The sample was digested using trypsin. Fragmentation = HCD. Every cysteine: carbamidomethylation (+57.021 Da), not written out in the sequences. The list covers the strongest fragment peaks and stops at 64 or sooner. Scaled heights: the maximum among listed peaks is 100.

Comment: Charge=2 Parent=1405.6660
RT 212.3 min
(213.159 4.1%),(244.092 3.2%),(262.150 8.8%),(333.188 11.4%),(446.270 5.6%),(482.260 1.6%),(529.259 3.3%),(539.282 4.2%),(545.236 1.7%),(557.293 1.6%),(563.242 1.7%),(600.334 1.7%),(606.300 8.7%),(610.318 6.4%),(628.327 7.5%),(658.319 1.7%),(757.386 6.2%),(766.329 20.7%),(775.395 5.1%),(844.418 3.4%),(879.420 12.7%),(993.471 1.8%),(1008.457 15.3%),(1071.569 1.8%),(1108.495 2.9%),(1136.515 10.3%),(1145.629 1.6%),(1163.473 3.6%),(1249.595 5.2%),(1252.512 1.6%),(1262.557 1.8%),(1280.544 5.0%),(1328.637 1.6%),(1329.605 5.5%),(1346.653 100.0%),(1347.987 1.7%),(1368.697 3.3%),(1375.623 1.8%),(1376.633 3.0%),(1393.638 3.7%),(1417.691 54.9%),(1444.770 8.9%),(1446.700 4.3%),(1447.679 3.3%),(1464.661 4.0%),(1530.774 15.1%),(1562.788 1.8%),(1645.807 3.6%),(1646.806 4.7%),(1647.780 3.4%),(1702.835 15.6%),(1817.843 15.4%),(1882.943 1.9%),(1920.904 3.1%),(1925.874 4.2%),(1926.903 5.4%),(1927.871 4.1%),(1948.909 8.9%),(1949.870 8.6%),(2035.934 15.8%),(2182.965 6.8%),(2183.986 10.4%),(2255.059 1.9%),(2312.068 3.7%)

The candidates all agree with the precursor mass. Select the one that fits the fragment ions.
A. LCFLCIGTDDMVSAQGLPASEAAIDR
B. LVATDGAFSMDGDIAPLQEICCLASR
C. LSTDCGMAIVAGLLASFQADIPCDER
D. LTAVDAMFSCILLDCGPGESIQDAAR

Answer: B

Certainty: 99%
Marked peaks: 213.159: b2; 244.092: internal DGA; 262.150: y2; 333.188: y3; 446.270: y4; 482.260: b5-H2O; 539.282: b6-H2O; 557.293: b6; 600.334: a7; 606.300: y5; 610.318: b7-H2O; 628.327: b7; 757.386: b8-H2O; 766.329: y6; 775.395: b8; 844.418: b9-H2O; 879.420: y7; 993.471: b10; 1008.457: y8; 1108.495: b11; 1136.515: y9; 1249.595: y10; 1280.544: b13; 1328.637: y11-H2O; 1346.653: y11; 1375.623: b14-H2O; 1376.633: b14-H2O M+1; 1393.638: b14; 1417.691: y12; 1464.661: b15; 1530.774: y13; 1645.807: y14; 1646.806: y14 M+1; 1702.835: y15; 1817.843: y16; 1948.909: y17; 2035.934: y18; 2182.965: y19; 2183.986: y19 M+1